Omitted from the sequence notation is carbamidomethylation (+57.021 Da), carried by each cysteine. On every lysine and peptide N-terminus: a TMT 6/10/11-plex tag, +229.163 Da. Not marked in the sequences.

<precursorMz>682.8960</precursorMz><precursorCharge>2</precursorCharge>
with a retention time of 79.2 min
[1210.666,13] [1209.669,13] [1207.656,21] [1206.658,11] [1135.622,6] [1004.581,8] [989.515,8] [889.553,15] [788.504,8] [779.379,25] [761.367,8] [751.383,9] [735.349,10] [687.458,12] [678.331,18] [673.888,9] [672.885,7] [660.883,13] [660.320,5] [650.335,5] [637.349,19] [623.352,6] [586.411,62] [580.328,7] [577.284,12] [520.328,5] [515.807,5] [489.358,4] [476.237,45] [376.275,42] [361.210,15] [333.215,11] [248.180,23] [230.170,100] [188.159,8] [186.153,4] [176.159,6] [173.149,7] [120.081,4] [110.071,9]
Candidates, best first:
#1 MDTTTPLK | very strong
Calculated mass: 1363.7787 Da
Precursor mass error: -0.9 ppm
Share of listed intensity explained: 68%
Measured neutral mass: 1363.777 Da
Identified fragments:
tag ion 230.170
y3 586.411
b2 476.237
y1 376.275
b5 779.379
b4 678.331
b1 361.210
y6 889.553
y4 687.458
b3 577.284
a1 333.215
precursor-H2O²⁺ 673.888
a5 751.383
b5-H2O 761.367
b7 989.515
y7 1004.581
y5 788.504
a4 650.335
b4-H2O 660.320
y2 489.358

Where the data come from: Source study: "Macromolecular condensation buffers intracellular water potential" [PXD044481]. Taxonomy: Mus musculus. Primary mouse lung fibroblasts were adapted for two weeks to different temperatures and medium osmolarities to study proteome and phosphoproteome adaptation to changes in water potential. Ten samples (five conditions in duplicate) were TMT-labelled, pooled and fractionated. Experimental condition: material: primary lung fibroblasts; tmt channels: control, hypoosmotic, hyperosmotic, low temperature, high temperature (duplicates) mixed in one run. Proteins were digested with trypsin. Instrument and fragmentation method: Q Exactive, HCD.